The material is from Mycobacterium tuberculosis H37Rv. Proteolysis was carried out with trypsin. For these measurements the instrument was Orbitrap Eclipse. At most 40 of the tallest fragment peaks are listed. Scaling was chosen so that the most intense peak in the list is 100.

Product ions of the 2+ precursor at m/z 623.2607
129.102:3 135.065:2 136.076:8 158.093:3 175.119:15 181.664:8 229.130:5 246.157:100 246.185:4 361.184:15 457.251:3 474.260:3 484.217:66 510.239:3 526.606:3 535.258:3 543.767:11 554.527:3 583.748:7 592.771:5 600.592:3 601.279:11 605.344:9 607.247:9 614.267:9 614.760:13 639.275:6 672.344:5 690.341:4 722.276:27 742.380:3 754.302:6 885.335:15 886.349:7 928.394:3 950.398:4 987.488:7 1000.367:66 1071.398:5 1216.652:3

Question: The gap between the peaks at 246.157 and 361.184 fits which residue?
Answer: The residue matching the gap of 115.027 is aspartate (D), residue mass 115.027.

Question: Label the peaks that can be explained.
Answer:
y1+ +R: 175.12
y2+ +A: 246.16
y3+ +D: 361.18
y5+ +YD: 639.28
y6+ +D: 754.30
y8++ +GR: 484.22
b5+: 607.25
b7+ +YD: 885.34
b8+ +D: 1000.37
b9+ +A: 1071.40
y1-NH3+: 158.09
y2-NH3+: 229.13
y8-NH3+: 950.40
Imm-Y: 136.08

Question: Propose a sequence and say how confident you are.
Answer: YDGRDYDDAR (firm, 99%)